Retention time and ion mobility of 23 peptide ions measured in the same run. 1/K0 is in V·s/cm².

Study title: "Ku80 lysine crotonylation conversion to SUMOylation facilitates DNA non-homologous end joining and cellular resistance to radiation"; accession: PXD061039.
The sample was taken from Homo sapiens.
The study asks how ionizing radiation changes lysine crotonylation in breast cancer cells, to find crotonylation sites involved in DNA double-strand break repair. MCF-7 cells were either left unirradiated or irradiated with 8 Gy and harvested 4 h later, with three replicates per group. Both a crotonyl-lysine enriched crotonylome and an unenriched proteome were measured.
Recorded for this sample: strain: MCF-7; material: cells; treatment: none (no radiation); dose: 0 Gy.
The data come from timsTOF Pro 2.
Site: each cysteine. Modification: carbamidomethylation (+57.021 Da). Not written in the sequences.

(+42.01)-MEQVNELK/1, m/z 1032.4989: 34.3 min, 1/K0 1.179
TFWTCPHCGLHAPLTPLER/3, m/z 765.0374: 44.9 min, 1/K0 0.960
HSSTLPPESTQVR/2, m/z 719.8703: 7.3 min, 1/K0 0.975
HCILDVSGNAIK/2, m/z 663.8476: 25.7 min, 1/K0 0.980
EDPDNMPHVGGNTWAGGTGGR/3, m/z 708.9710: 25.5 min, 1/K0 0.853
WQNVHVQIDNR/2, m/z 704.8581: 18.1 min, 1/K0 0.997
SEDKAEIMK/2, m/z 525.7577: 0.2 min, 1/K0 0.870
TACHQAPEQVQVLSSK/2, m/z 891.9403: 12.0 min, 1/K0 1.095
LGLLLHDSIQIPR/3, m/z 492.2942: 52.7 min, 1/K0 0.821
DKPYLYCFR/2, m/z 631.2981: 27.7 min, 1/K0 0.937
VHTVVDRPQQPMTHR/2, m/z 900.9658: 5.9 min, 1/K0 1.143
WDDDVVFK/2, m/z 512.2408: 36.6 min, 1/K0 0.862
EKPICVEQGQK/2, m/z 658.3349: 4.4 min, 1/K0 0.946
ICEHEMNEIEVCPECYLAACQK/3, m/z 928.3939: 49.3 min, 1/K0 0.982
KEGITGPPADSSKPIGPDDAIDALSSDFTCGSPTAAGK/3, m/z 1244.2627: 58.4 min, 1/K0 1.157
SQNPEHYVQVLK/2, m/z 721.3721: 20.8 min, 1/K0 1.053
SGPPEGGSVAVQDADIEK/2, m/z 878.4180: 23.1 min, 1/K0 1.084
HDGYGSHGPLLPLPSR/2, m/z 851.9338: 27.3 min, 1/K0 1.088
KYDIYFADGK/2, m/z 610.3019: 23.2 min, 1/K0 0.921
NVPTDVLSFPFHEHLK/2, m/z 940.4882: 53.3 min, 1/K0 1.227
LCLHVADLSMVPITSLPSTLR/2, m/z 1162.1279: 77.9 min, 1/K0 1.306
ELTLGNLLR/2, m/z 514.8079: 55.0 min, 1/K0 0.871
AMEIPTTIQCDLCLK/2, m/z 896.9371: 61.1 min, 1/K0 1.127